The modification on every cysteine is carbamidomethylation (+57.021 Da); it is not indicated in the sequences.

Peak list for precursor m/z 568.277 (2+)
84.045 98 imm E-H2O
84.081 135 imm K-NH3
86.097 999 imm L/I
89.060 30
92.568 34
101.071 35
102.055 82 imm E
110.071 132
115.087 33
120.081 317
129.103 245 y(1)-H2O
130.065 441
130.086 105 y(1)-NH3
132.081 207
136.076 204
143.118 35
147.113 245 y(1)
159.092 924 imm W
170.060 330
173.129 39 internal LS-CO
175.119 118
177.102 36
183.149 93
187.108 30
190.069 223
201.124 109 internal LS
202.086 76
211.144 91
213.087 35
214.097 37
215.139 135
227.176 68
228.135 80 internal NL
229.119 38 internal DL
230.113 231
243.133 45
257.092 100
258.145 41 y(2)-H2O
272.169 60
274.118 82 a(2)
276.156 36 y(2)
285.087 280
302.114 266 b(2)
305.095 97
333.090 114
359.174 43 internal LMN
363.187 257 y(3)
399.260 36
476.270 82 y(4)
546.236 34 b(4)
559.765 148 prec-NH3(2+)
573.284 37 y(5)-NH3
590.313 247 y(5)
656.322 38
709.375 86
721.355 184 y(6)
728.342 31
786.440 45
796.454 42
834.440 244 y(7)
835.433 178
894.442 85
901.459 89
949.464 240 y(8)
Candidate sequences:
* WDLMNLSEK [99%]
Modifications: none; Formula: C50H78N12O16S; Intensity explained: 54%; Bond coverage: 8 of 8; Protein match: GTP-binding protein 4 (GTPBP4, Q9BZE4); Position in protein: 417-425; Measured neutral mass: 1134.539 Da; Order not shown by the fragments: none

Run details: The sample derives from Homo sapiens. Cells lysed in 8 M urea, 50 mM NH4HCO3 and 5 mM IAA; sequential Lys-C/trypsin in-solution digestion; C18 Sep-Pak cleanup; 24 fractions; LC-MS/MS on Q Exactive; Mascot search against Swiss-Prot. Sample details: run type: fraction series; strain: Hep3B; material: cells; health: hepatocellular carcinoma; method: Q Exactive, data-dependent LC-MS/MS; fraction: fraction 9. Ion dissociation was performed by HCD.